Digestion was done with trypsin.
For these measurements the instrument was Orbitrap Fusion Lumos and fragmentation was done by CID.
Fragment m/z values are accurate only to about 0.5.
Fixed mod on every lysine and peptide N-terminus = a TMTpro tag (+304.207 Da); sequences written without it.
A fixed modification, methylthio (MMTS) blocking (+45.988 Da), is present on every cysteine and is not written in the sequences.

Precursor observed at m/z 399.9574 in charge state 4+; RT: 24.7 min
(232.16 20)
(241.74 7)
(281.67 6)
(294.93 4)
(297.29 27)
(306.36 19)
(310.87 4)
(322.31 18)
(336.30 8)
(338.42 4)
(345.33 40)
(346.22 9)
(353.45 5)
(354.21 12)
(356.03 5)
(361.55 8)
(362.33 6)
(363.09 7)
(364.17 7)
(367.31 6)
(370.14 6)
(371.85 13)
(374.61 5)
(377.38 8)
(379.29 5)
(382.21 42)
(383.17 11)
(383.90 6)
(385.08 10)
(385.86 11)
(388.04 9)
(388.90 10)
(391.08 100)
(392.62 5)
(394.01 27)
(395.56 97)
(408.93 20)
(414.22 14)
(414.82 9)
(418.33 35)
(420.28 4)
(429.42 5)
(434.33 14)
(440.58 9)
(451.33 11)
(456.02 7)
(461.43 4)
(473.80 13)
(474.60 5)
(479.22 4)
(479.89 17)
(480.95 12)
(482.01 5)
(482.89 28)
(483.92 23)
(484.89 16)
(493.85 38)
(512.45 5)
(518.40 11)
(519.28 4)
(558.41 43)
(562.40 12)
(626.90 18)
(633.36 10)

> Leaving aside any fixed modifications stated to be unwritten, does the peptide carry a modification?
Negative.

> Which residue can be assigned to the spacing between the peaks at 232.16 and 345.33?
A gap of 113.17 fits leucine or isoleucine (L/I), residue mass 113.08.

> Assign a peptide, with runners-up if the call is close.
EQAHSEEHLGR
Confidence: firm

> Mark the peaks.
232.16 [y2] | 306.36 [y5 2+] | 345.33 [y3] | 385.86 [b4 2+] | 395.56 [precursor-H2O 4+] | 414.22 [y7 2+] | 418.33 [b8 3+] | 434.33 [b1] | 482.89 [y8 2+] | 493.85 [b6 2+] | 518.40 [y9 2+] | 558.41 [b7 2+] | 562.40 [b2] | 626.90 [b8 2+] | 633.36 [b3]

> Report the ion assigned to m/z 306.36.
You are looking at y5 2+ at m/z 306.36, which corresponds to the last 5 residues (EHLGR), charge 2+.

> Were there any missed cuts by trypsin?
None.

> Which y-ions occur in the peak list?
y2, y3, y5, y7, y8 and y9.

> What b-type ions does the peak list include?
b1, b2, b3, b4, b6, b7 and b8.